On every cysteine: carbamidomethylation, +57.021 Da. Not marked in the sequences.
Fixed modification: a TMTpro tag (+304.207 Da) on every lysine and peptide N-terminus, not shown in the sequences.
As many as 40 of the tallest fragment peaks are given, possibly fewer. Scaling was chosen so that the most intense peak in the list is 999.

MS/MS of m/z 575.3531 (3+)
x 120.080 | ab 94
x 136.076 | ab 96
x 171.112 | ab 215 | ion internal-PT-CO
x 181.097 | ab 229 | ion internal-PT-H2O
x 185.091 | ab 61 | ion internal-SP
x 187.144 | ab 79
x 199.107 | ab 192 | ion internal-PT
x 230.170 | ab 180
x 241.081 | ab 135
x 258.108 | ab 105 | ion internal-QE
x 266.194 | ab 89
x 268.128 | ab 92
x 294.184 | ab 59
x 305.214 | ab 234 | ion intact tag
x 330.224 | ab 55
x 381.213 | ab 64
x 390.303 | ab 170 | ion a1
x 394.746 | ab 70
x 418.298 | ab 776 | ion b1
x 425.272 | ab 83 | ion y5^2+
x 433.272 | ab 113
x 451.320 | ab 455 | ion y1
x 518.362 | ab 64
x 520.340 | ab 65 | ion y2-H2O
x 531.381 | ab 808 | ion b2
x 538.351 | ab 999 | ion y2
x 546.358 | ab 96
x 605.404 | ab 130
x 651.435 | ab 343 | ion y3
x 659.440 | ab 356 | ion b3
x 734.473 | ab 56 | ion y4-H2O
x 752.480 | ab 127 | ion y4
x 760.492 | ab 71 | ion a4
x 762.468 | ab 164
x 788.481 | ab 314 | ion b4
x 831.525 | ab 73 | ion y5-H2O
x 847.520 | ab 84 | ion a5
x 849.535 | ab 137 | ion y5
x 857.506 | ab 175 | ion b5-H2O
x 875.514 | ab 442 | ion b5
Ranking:
1) LIQESPTLSK	0.99
Chemical formula: C65[13C]14H136N14[15N]4O23
Error: -0.1 ppm
Matched intensity: 81%
Backbone bonds with an ion: 9 of 9
Protein's organism: Homo sapiens
Observed mass: 1723.037 Da

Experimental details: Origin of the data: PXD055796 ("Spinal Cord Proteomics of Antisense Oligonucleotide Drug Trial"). The sample comes from Homo sapiens. Digestion: trypsin. Mass spectrometer Orbitrap Astral, fragmentation HCD.